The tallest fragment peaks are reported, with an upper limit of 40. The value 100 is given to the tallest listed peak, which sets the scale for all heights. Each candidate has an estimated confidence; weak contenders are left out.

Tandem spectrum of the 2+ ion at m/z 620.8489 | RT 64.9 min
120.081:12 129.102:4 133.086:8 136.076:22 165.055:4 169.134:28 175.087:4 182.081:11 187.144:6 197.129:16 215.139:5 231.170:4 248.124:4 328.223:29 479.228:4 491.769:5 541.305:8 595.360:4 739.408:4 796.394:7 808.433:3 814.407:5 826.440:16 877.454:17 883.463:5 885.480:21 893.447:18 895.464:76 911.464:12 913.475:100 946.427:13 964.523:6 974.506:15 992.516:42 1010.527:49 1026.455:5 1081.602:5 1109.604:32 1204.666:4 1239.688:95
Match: VPRELSGSSPVL [99%]
Mods: none; Elemental formula: C54H93N15O18; Explained intensity: 60%; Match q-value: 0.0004; Protein's organism: Homo sapiens; Observed mass: 1239.683 Da; Order not fixed by the main ion series: V1-P2, R3-L5, S6-G7
Marked peaks:
231.170 → y2
328.223 → y3
197.129 → b2
595.360 → b5
739.408 → b7
826.440 → b8
913.475 → b9
1010.527 → b10
1109.604 → b11
541.305 → y6-H2O
808.433 → b8-H2O
895.464 → b9-H2O
992.516 → b10-H2O
169.134 → a2
885.480 → a9
1081.602 → a11

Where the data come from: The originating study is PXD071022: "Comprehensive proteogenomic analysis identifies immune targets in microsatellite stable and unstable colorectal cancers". The sample analysed here came from Homo sapiens. The sample: material: primary tumor tissue (colon); clinical group: colorectal adenocarcinoma; extract: HLA class I peptides (W6/32 immunoprecipitation). Prep note: protease digestion skipped. The spectra were recorded on Orbitrap Ascend.